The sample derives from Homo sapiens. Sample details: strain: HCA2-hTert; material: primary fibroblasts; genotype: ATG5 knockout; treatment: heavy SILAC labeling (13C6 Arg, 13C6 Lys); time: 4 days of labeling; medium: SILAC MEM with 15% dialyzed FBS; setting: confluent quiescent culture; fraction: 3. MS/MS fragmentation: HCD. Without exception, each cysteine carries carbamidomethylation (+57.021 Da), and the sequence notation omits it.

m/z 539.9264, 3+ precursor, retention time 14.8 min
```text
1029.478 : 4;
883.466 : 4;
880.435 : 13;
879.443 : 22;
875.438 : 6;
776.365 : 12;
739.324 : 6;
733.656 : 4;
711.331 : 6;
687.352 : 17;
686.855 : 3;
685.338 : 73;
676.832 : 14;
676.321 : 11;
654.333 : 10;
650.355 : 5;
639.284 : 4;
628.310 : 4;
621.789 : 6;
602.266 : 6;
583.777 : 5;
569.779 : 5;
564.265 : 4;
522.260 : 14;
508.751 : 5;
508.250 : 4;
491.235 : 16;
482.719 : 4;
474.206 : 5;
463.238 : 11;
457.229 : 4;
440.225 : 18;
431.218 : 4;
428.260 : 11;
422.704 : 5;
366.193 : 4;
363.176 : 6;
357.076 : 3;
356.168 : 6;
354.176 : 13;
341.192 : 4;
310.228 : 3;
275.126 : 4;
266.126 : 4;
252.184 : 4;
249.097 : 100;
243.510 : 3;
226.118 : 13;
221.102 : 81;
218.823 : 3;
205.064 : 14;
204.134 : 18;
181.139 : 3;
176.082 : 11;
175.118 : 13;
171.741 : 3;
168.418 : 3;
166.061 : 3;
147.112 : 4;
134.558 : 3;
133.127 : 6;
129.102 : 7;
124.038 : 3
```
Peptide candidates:
1. [-17.0265]-QHPQQHPQNQAHGK [99%]
Calculated mass: 1616.7556 Da
Mass error: +1.1 ppm
Explained intensity: 66%
Bonds covered: 8 of 13
From protein: Cytoskeleton-associated protein 4 (CKAP4, Q07065)
Protein positions: 53-66
Protein's organism: Homo sapiens
Stretches of unproven order: Q1-H2, P3-Q4, P7-Q8, N9-A11
Marked peaks: 249.10 is b2, 221.10 is a2, 685.34 is y12²⁺, 879.44 is y8, 204.13 is y2, 440.23 is y8²⁺, 491.24 is internal HPQQ, 676.83 is y12-NH3²⁺, 226.12 is internal PQ, 354.18 is internal PQQ, 654.33 is y6, 129.10 is y1-H2O, 602.27 is b5, 739.32 is b6, 711.33 is a6, 363.18 is internal HPQ, 508.75 is y9²⁺, 474.21 is b4, 564.27 is y10-NH3²⁺, 147.11 is y1, 341.19 is y3, 457.23 is y12³⁺, 266.13 is internal QH, 628.31 is y11-NH3²⁺, 639.28 is b11²⁺, 482.72 is b8²⁺